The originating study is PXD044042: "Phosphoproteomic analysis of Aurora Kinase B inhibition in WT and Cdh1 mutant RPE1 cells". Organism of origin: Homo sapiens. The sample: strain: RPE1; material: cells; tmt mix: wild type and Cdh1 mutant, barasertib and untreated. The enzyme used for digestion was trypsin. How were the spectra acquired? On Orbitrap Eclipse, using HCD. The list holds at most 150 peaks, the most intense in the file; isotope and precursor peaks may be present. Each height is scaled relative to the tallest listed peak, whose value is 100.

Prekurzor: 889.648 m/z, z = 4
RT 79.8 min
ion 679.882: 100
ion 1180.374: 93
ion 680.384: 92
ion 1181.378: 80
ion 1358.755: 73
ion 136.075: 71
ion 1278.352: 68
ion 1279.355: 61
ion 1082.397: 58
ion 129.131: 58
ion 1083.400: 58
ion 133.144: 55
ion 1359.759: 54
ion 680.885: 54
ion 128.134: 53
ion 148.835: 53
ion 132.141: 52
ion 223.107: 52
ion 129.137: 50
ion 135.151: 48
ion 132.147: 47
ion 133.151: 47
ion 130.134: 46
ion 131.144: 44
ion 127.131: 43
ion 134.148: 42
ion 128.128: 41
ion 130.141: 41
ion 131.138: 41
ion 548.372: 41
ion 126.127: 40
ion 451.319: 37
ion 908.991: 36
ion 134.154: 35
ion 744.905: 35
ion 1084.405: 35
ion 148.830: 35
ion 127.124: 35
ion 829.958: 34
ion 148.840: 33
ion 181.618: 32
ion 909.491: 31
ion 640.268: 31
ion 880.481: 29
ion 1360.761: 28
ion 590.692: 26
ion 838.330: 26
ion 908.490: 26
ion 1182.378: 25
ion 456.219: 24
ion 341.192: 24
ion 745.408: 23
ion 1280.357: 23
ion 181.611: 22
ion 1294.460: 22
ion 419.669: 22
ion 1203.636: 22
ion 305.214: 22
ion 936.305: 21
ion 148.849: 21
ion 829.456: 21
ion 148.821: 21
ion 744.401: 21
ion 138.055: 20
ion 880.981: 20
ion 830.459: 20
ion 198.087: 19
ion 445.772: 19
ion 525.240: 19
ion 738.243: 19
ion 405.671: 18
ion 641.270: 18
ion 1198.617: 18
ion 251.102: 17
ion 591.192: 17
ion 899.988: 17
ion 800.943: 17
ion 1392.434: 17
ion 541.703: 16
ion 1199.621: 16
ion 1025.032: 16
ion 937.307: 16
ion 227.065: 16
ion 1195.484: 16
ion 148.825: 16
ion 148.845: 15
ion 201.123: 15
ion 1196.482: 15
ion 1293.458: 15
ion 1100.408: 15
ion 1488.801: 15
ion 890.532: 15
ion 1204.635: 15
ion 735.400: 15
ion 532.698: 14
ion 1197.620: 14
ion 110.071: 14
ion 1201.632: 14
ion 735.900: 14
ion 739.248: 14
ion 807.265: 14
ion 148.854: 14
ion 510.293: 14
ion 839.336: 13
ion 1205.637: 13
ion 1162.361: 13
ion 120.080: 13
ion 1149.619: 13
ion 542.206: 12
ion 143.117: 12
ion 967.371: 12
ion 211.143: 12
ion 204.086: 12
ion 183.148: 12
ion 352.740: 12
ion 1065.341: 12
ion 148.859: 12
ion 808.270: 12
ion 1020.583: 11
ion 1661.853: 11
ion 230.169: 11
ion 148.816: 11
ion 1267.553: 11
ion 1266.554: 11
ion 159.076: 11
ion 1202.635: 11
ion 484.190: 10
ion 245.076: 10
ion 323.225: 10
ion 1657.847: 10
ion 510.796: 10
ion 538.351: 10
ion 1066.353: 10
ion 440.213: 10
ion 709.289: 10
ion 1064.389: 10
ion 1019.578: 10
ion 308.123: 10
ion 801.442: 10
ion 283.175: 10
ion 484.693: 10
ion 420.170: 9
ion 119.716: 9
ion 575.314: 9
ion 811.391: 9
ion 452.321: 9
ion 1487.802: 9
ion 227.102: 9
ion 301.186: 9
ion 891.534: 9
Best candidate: [Acetyl]-AARDS[Phospho]DS[Phospho]EEDLVSYGTGLEPLEEGERPK[TMTpro] 99%
Modified residues: acetylation on the N-terminus, phosphorylation on S5, phosphorylation on S7 and a TMTpro tag on K28 | Matched intensity: 70% | Backbone bonds with an ion: 14 of 27 | Organism: Homo sapiens | Observed mass: 3554.563 Da
Peak annotations: 679.882 y_9^2, 1180.374 b_10-H3PO4, 680.384 y_9^2+i, 1181.378 b_10-H3PO4+i, 1358.755 y_9, 136.075 imm. Y, 1278.352 b_10, 1279.355 b_10+i, 129.131 tag reporter, 133.144 tag reporter, 1359.759 y_9+i, 680.885 y_9^2+2i, 128.134 tag reporter, 132.141 tag reporter, 223.107 internal SY-CO, 129.137 tag reporter, 135.151 tag reporter, 132.147 tag reporter, 133.151 tag reporter, 130.134 tag reporter, 131.144 tag reporter, 127.131 tag reporter, 134.148 tag reporter, 128.128 tag reporter, 130.141 tag reporter, 131.138 tag reporter, 548.372 y_2, 126.127 tag reporter, 451.319 y_1, 908.991 y_14^2+i, 134.154 tag reporter, 744.905 y_10^2+i, 127.124 tag reporter, 829.958 y_12^2+i, 909.491 y_14^2+2i, 640.268 b_6-H3PO4, 1360.761 y_9+2i, 590.692 b_10-H3PO4^2, 908.490 y_14^2, 1182.378 b_10-H3PO4+2i, 456.219 b_4, 341.192 b_3, 745.408 y_10^2+2i, 1280.357 b_10+2i, 1294.460 b_11-H3PO4+i, 305.214 intact tag, 936.305 b_8-H3PO4, 829.456 y_12^2, 744.401 y_10^2, 830.459 y_12^2+2i, 445.772 y_5^2, 525.240 b_5-H3PO4, 738.243 b_6, 641.270 b_6-H3PO4+i, 251.102 internal SY, 591.192 b_10-H3PO4^2+i, 800.943 y_11^2, 1025.032 y_16-NH3^2, 937.307 b_8-H3PO4+i, 227.065 internal ED-H2O, 1195.484 b_21-H2O^2, 1293.458 b_11-H3PO4, 1488.801 y_10+i, 735.400 y_10-H2O^2, 735.900 y_10-H2O^2+i, 739.248 b_6+i, 807.265 b_7-H3PO4, 510.293 y_6^2, 211.143 internal PL, 183.148 internal PL-CO, 352.740 y_3^2, 1065.341 b_9-H3PO4, 808.270 b_7-H3PO4+i, 1020.583 y_6+i, 159.076 internal GT, 245.076 internal ED, 510.796 y_6^2+i, 1066.353 b_9-H3PO4+i, 1019.578 y_6, 308.123 internal SYG, 801.442 y_11^2+i, 452.321 y_1+i, 1487.802 y_10, 227.102 internal EP